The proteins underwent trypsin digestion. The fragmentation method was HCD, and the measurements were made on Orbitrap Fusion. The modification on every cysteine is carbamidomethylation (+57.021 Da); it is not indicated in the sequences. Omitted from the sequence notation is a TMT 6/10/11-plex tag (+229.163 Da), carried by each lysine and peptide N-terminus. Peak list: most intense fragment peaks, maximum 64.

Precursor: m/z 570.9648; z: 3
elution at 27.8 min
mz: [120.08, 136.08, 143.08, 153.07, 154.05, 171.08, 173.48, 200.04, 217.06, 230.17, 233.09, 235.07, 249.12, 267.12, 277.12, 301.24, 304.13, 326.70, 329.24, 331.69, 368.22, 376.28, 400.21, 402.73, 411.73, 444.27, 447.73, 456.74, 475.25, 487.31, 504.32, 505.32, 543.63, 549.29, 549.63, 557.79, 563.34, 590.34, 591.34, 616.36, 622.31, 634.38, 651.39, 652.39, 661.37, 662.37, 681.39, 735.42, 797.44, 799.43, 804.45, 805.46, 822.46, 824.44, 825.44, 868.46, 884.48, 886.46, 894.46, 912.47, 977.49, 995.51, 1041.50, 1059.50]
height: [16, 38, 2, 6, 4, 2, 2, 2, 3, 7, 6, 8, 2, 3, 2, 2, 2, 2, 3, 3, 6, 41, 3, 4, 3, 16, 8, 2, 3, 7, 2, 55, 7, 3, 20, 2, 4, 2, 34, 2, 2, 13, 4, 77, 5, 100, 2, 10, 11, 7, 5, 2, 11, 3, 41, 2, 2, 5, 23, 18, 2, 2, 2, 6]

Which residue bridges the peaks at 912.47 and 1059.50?
Spacing 147.03 -> methionine (M) with oxidation, residue mass 147.04.

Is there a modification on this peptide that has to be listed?
Yes, the peptide carries oxidation on M7.

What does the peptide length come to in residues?
Number of residues: 10.

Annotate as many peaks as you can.
662.37 is b4; 652.39 is y3; 505.32 is y2; 376.28 is y1; 825.44 is b5; 136.08 is imm(Y); 591.34 is b3; 894.46 is b6-H2O; 549.63 is parent-CH4SO+++; 912.47 is b6; 120.08 is imm(F); 444.27 is b2; 634.38 is y3-H2O; 797.44 is a5; 822.46 is y5-CH4SO; 735.42 is y4-CH4SO; 235.07 is int. SM[Oxidation]; 487.31 is y2-H2O; 230.17 is intact tag; 799.43 is y4; 1059.50 is b7; 368.22 is y4-CH4SO++; 886.46 is y5; 563.34 is a3; 217.06 is int. SM[Oxidation]-H2O; 329.24 is b1; 400.21 is y4++; 326.70 is y3++; 995.51 is b7-CH4SO; 884.48 is a6; 249.12 is int. FE-CO; 277.12 is int. FE; 1041.50 is b7-H2O; 301.24 is a1

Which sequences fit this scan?
VDFAYSM[Oxidation]FEK (0.99)

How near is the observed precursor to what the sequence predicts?
That is an error of -0.9 ppm, since the calculated m/z is 570.9653.

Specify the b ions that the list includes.
b1, b2, b3, b4, b5, b6 and b7.

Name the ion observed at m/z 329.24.
m/z 329.24: b1, the first residue (V), charge 1+.